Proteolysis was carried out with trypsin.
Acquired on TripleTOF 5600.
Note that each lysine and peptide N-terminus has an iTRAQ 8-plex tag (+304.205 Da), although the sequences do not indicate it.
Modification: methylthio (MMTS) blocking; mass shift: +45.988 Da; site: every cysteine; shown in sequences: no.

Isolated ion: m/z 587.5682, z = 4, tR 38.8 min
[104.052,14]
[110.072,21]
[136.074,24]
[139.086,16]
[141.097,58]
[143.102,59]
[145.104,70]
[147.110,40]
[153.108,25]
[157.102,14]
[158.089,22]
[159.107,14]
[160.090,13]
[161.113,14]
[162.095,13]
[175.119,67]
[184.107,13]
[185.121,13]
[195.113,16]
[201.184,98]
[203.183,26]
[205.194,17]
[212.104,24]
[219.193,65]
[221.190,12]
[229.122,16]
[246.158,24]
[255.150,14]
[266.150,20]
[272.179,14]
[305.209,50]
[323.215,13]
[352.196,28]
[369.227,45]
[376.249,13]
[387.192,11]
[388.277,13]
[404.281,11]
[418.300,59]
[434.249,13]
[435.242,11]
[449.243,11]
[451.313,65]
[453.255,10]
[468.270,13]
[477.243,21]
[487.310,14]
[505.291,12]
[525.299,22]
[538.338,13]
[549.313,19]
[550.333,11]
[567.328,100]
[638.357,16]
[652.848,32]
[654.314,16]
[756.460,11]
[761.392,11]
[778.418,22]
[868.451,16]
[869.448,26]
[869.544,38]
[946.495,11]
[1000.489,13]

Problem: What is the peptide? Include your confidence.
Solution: ISCMSKPPAPNPTPPR
Estimated confidence: 0.99

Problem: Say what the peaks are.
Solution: imm. M 104.052, y1 175.119, PPA internal 266.150, y3-NH3 352.196, y3 369.227, b1 418.300, PPAPN internal 477.243, b2-H2O 487.310, y5-H2O 549.313, y5 567.328, b6^2+ 652.848, b3 654.314, y7-NH3 761.392, y7 778.418, y9 946.495

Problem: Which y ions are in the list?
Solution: y1, y3, y5, y7 and y9.

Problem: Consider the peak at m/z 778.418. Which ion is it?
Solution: The m/z 778.418 peak is y7, meaning the last 7 residues (PNPTPPR), charge 1+.

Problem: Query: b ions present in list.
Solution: b1, b3 and b6.